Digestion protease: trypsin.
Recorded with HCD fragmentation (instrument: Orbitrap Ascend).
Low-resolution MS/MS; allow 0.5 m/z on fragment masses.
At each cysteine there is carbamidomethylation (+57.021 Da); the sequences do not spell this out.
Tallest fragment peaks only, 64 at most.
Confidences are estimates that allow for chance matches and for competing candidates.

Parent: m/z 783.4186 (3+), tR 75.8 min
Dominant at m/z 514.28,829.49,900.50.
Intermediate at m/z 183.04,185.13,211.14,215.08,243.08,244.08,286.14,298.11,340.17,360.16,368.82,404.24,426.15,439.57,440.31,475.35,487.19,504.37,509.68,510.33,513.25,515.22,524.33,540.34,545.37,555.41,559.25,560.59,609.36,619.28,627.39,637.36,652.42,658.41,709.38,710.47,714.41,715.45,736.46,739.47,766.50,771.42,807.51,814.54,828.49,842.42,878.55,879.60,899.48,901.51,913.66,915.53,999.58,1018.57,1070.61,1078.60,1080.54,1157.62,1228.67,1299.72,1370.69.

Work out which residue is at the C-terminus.
K (lysine).

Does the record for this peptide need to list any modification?
Yes, this peptide carries a heavy SILAC label on K23.

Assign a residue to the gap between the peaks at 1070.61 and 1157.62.
The residue matching the gap of 87.01 is serine (S), residue mass 87.03.

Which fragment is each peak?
{"y4": 514.28, "y5": 627.39, "y6": 714.41, "y7": 829.49, "y8": 900.50, "y9": 999.58, "y10": 1070.61, "y11": 1157.62, "y12": 1228.67, "y13": 1299.72, "y14": 1370.69, "b2": 243.08, "b3": 340.17, "b5": 540.34, "b6": 637.36, "b7": 766.50, "b8": 879.60, "b6-H2O": 619.28, "a2": 215.08, "y5-H2O or a6": 609.36, "y4 isotope": 515.22, "y6 isotope": 715.45, "y8 isotope": 901.51}

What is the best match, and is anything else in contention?
IEPLSPELVAAASAVADSLPFDK(+8), probability 99%

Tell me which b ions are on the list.
b2, b3, b5, b6, b7 and b8.

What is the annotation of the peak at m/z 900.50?
m/z 900.50 is due to y8, that is, the last 8 residues (ADSLPFDK), charge 1+.